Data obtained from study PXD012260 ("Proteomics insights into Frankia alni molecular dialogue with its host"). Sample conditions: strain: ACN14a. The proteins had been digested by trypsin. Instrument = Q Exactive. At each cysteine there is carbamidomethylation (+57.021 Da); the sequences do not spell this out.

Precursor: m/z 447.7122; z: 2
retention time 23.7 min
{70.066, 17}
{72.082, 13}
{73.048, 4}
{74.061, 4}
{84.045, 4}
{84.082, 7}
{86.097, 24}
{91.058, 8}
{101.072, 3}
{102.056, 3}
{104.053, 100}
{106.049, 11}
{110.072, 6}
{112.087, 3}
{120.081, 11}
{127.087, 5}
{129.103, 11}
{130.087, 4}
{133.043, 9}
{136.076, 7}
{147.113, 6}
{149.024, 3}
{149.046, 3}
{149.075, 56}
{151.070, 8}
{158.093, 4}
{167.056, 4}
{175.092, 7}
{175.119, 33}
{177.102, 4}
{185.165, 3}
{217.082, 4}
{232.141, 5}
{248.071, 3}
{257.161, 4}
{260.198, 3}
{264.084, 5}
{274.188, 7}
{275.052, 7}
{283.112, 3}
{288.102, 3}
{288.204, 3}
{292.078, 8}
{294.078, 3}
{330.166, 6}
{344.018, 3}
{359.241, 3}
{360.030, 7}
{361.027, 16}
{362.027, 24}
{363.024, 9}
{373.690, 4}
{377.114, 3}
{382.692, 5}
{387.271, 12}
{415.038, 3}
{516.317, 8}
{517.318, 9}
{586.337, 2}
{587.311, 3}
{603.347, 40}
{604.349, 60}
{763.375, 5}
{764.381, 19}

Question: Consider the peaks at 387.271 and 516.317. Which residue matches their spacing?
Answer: The gap comes to 129.046. The residue that fits is glutamate (E), residue mass 129.043.

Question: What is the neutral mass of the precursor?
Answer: Mass (neutral) 893.410 Da, computed as (m/z − 1.00728) × 2.

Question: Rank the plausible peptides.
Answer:
#1 MCSELVR (0.99)

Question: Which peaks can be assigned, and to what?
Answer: 104.053 imm(M), 603.347 y5, 175.119 y1, 86.097 imm(L/I), 72.082 imm(V), 387.271 y3, 133.043 imm(C(cam)), 292.078 b2, 516.317 y4, 274.188 y2, 330.166 internal SEL, 763.375 y6, 264.084 a2, 84.045 imm(E-H2O), 158.093 y1-NH3, 257.161 y2-NH3, 112.087 imm(R-NH3), 102.056 imm(E), 377.114 internal CSE